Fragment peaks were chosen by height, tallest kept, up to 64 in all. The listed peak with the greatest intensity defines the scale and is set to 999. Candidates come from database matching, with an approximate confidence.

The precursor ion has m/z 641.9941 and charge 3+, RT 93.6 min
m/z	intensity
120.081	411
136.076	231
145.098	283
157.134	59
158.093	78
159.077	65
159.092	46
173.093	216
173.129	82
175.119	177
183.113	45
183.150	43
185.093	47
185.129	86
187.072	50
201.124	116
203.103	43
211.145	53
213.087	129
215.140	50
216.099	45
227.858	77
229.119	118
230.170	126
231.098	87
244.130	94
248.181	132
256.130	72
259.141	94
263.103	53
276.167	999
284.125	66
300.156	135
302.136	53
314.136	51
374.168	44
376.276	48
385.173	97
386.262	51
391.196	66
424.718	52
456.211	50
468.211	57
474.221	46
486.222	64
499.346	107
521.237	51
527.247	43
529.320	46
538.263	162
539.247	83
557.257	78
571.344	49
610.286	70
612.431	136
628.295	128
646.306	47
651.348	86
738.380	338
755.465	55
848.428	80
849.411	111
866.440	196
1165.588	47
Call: TATETAALDALQSIFDTR
P(correct): 99%
Monoisotopic mass: 1922.9585 Da
Bond coverage: 10 of 17
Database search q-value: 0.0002
Protein's organism: Drosophila melanogaster
Measured neutral mass: 1922.960 Da
Order taken from the database: T1-A2, T3-A7, D9-L11
Annotation:
imm(F): 120.081
a2: 145.098
internal AL-CO: 157.134
y1-NH3: 158.093
internal DA-CO: 159.077
b2: 173.093
internal SI-CO: 173.129
y1: 175.119
internal SI-H2O: 183.113
internal AL: 185.129
internal DA: 187.072
internal SI: 201.124
internal TE-CO: 203.103
internal TE-H2O: 213.087
internal QS: 216.099
internal LD: 229.119
internal TE: 231.098
internal TAA: 244.130
b3-H2O: 256.130
y2-NH3: 259.141
internal FD: 263.103
y2: 276.167
internal ATE-H2O: 284.125
internal ALD: 300.156
internal ATE: 302.136
y3-NH3: 374.168
b4-H2O: 385.173
y3: 391.196
y7-H2O^2: 424.718
b5-H2O: 486.222
y4-NH3: 521.237
y4: 538.263
b6-H2O: 557.257
b7-H2O: 628.295
b7: 646.306
y5: 651.348
y6: 738.380
y7-H2O: 848.428
y7-NH3: 849.411
y7: 866.440
y10: 1165.588

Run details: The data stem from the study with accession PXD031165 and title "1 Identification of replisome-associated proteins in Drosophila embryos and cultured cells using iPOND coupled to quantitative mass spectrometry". The sample material stems from Drosophila melanogaster. The sample: extract: iPOND streptavidin pull-down of EdU-labelled nascent chromatin; multiplexed conditions: EdU pulse and thymidine chase replicates. The proteins were cleaved with trypsin. Fragmentation method: HCD.